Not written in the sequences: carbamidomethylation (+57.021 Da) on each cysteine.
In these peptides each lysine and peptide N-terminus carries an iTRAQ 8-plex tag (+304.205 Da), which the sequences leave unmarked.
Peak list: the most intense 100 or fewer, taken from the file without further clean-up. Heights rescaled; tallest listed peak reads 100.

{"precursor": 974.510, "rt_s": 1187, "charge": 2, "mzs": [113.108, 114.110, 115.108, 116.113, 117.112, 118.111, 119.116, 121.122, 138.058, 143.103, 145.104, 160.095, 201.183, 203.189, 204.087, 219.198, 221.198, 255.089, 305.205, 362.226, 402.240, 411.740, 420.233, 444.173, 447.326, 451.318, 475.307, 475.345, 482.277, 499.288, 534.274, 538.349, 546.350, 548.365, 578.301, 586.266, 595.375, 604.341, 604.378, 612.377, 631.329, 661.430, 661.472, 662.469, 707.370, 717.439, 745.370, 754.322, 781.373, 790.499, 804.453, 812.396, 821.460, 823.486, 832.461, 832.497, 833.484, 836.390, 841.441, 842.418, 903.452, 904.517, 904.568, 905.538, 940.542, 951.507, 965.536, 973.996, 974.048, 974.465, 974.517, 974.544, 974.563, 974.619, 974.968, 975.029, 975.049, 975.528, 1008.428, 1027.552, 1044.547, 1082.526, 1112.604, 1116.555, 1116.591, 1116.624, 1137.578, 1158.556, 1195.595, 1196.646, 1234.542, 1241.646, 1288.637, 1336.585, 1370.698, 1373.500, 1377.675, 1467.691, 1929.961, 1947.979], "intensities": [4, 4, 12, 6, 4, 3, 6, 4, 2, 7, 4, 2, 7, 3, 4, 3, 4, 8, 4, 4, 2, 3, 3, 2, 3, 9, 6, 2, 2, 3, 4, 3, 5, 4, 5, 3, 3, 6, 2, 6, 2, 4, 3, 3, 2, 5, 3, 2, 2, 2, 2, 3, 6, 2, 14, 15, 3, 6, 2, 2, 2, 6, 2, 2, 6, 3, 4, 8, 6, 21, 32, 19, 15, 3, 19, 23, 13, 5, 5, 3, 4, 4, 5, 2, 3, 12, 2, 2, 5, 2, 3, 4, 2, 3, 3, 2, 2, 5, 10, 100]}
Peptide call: GSEEEGDITNPINLR 0.90
Molecular formula: C74[13C]7H134N23[15N]O31
Calculated mass: 1946.9852 Da
Matched intensity: 31%
Bond coverage: 7 of 14
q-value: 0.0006
Neutral mass: 1947.005 Da
Residues whose order the peaks leave open: S2-E3, G6-D7, I8-N10, P11-I12, N13-R15
Peak annotations: 402.240 is y3 | 612.377 is y5 | 940.542 is y8 | 1112.604 is y10 | 1241.646 is y11 | 1370.698 is y12 | 362.226 is b1 | 578.301 is b3 | 836.390 is b5 | 1008.428 is b7 | 1336.585 is b10 | 1947.979 is parent | 113.108 is tag reporter | 114.110 is tag reporter | 115.108 is tag reporter | 116.113 is tag reporter | 117.112 is tag reporter | 118.111 is tag reporter | 119.116 is tag reporter | 121.122 is tag reporter

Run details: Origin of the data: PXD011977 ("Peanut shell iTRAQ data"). The sample derives from Arachis hypogaea. The sample: run type: fraction series; material: shell; extract: high-pH reversed-phase peptide fraction; itraq channels: mixed treatment conditions. Cleaved with trypsin. The mass spectrometer used for acquisition was TripleTOF 5600.